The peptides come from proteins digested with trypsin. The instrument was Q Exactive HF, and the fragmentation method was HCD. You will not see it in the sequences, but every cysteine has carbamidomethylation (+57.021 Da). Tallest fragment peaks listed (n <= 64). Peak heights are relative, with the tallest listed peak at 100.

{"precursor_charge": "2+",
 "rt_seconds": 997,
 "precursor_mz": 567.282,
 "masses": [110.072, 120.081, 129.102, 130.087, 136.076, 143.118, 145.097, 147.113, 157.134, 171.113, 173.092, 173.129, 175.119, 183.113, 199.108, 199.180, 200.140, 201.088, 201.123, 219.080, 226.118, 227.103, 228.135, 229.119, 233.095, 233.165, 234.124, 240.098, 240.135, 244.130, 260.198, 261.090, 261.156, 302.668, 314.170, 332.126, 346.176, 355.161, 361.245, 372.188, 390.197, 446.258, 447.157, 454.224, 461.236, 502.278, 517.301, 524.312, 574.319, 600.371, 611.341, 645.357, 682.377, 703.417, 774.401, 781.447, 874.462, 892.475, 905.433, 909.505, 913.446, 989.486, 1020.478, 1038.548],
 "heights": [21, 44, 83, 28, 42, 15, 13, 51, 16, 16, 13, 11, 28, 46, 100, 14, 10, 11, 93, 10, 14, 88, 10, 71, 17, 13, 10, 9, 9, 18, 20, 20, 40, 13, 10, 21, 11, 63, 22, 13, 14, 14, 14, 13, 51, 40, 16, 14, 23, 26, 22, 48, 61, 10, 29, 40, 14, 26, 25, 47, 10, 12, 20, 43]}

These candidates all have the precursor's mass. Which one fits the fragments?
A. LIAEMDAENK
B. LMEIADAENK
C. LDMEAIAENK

The answer is C. Ion types: b and y; matched: 5 for A, 5 for B and 9 for C.

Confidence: almost certain
Identified fragments: y(1) (147.11) | y(2) (261.16) | y(3) (390.20) | y(4) (461.24) | y(5) (574.32) | y(6) (645.36) | y(7) (774.40) | y(8) (905.43) | b(2) (229.12) | y(1)-H2O (129.10) | y(1)-NH3 (130.09) | y(2)-NH3 (244.13) | y(3)-H2O (372.19) | a(2) (201.12) | EAI internal (314.17) | MEA internal (332.13) | DMEA internal (447.16)